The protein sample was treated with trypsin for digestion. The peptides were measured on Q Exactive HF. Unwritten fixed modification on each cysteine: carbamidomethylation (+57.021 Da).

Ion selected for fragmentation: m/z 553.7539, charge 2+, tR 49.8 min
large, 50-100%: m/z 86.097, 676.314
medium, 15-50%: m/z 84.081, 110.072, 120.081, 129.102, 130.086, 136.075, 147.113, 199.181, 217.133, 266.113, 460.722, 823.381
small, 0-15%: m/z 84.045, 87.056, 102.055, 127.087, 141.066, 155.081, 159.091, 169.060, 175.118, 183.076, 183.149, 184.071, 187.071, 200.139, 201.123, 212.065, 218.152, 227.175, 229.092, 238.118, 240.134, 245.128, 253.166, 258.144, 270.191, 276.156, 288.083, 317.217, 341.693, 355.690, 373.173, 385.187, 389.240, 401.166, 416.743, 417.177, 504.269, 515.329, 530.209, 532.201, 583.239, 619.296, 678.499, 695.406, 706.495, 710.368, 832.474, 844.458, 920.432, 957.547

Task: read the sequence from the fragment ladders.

Charge 2+ and m/z 553.7539 put the neutral mass of the precursor at 1105.493 Da.

Take water plus a proton (19.018) as the start and read the y series from the C-terminus:
y1 147.113: +128.095 = K
y2 276.156: +129.043 = E
y3 389.240: +113.084 = L/I
y4 504.269: +115.029 = D
y5 619.296: +115.027 = D
y6 676.314: +57.018 = G
y7 823.381: +147.067 = F
y8 920.432: +97.051 = P
Step from the last y ion to MH+: 186.07 = a gap, perhaps W, or A + D, or E + G

Together the steps give [186.07]PFGDDLEK, with each open stretch written as its mass. L stands for leucine or isoleucine, which have the same mass.

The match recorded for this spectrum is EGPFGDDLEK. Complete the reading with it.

EG weighs 186.064, for the gap of 186.07.
Whole peptide: calculated 1105.493 Da, measured 1105.493.

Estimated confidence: high, 99%
Peak identities:
imm E-H2O: 84.045
imm K-NH3: 84.081
imm L/I: 86.097
a1: 102.055
imm F: 120.081
int(GP-CO): 127.087
y1-H2O: 129.102
y1-NH3: 130.086
y1: 147.113
int(GP): 155.081
b2-H2O: 169.060
b2: 187.071
int(PF-CO): 217.133
int(PF): 245.128
y2-H2O: 258.144
b3-H2O: 266.113
y2: 276.156
int(GDD): 288.083
y3: 389.240
int(GDDL): 401.166
int(PFGD): 417.177
y8++: 460.722
y4: 504.269
int(PFGDD): 532.201
y5: 619.296
y6: 676.314
y7: 823.381
y8: 920.432